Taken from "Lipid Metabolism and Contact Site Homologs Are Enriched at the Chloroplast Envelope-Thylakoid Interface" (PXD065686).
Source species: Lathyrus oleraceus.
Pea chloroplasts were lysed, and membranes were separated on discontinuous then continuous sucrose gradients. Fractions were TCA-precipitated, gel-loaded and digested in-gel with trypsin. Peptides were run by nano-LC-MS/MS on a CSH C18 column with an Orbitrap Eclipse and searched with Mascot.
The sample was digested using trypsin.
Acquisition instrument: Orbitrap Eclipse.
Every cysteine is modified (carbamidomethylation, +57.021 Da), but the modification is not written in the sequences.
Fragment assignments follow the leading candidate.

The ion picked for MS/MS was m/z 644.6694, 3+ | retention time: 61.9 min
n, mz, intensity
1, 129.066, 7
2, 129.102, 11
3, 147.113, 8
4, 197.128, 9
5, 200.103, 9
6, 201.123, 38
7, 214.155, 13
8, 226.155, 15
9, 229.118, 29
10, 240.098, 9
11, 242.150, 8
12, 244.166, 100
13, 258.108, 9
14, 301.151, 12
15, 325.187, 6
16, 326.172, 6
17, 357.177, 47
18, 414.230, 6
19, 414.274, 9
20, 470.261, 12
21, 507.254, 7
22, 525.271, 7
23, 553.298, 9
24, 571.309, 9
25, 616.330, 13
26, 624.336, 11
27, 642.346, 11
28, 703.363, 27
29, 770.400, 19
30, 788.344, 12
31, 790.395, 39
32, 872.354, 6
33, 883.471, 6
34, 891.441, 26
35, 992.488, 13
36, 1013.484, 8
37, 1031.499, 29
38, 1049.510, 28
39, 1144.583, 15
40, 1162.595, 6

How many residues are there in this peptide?
Peptide length = 19 residues.

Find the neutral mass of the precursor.
The neutral mass is 1930.986 Da, from (m/z − 1.00728) × 3.

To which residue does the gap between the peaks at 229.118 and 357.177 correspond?
The peaks are 128.059 apart, matching glutamine (Q) with residue mass 128.059.

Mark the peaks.
147.113	y1 +K
244.166	y2 +P
414.274	y4 +GI
616.330	y6 +SD
703.363	y7 +S
790.395	y8 +S
891.441	y9 +T
992.488	y10 +T
1049.510	y11 +G
1162.595	y12 +L
229.118	b2 +VE
357.177	b3 +Q
470.261	b4 +I
571.309	b5 +T
642.346	b6 +A
770.400	b7 +Q
129.102	y1-18
226.155	y2-18
1031.499	y11-18
1144.583	y12-18
553.298	b5-18
624.336	b6-18
201.123	a2
200.103	int AQ
214.155	int QI-28
240.098	int EQ-18
242.150	int QI
258.108	int EQ
301.151	int TAQ

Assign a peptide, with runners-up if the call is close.
#1 VEQITAQLGTTSSSDGIPK: 99%